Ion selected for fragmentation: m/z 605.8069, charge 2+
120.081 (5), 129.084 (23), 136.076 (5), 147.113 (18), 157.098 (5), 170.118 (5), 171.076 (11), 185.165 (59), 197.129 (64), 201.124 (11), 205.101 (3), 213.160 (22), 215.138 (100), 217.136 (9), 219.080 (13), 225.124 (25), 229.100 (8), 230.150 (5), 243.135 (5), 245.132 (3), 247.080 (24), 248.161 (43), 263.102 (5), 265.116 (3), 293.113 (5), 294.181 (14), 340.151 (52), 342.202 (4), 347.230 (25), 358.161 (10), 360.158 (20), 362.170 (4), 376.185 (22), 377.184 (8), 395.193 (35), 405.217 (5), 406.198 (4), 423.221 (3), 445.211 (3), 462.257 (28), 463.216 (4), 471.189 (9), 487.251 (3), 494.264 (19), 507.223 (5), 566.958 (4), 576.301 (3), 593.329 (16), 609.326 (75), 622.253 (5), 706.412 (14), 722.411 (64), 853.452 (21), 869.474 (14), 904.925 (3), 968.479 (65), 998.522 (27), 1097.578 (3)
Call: EIDMLFDVTK (0.99)
Molecular formula: C54H87N11O18S | Precursor mass error: +3.4 ppm | Backbone bonds with an ion: 8 of 9 | Source protein: NADH-quinone oxidoreductase subunit F (nuoF, Q57DU6) | Location: 374-383 | Measured neutral mass: 1209.599 Da | Order not fixed by the main ion series: E1-I2
Explained peaks:
imm(F) 120.081
y1 147.113
internal-VT 201.124
a2 215.138
internal-ML-CO 217.136
b2-H2O 225.124
y2-H2O 230.150
b2 243.135
internal-ML 245.132
y2 248.161
internal-FD 263.102
b3-H2O 340.151
y3 347.230
b3 358.161
internal-IDM 360.158
internal-FDV 362.170
internal-LFD 376.185
y4 462.257
b4-H2O 471.189
y5 609.326
y6 722.411
y7 853.452
y8 968.479
Looks chimeric with: LVEYLVAEFK, charge 2, m/z 605.84; its peaks: b2 213.160, y2 294.181, b3 342.202, y4 494.264, y5 593.329, y6 706.412, y7 869.474, y8 998.522

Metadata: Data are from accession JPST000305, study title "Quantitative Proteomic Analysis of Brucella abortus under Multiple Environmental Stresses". In terms of species, the sample is from Brucella abortus. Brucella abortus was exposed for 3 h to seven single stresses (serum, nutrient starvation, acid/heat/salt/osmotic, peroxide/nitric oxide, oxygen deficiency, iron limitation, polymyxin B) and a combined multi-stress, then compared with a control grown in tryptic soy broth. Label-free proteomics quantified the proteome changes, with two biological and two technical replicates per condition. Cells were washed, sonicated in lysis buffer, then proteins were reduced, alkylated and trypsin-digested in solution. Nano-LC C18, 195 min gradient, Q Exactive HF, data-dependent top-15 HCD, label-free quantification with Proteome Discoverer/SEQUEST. Experimental condition: strain: 104-M; material: cells. Proteins were digested with trypsin.